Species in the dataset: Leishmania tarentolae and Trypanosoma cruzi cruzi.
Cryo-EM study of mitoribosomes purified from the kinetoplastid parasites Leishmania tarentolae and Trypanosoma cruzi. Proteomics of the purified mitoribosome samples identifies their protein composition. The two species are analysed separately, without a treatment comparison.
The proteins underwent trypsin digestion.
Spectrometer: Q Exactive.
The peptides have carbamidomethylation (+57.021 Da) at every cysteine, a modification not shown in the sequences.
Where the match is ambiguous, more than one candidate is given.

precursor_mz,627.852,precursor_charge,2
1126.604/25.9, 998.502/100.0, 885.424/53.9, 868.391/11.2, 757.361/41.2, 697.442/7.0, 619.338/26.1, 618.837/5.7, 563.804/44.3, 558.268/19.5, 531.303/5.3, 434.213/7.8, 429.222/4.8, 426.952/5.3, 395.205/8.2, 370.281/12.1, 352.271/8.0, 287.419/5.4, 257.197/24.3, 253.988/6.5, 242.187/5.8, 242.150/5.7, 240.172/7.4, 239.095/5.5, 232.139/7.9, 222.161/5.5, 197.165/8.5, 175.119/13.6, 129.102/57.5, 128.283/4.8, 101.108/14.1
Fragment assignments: y1 at 175.119 | y2 at 232.139 | y3 at 395.205 | y4 at 558.268 | y6 at 757.361 | y7 at 885.424 | y8 at 998.502 | y9 at 1126.604 | y9^2+ at 563.804 | b2 at 257.197 | b3 at 370.281 | b6 at 697.442 | y7-NH3 at 868.391 | b2-NH3 at 240.172 | b3-H2O at 352.271 | a1 at 101.108 | parent-NH3^2+ at 619.338 | internal LQ at 242.150 | internal KL at 242.187
Peptide call: KKLQQAYYGR [99%]
Elemental formula: C57H91N17O15; Monoisotopic mass: 1253.6881 Da; Share of listed intensity explained: 78%; Bond coverage: 8 of 9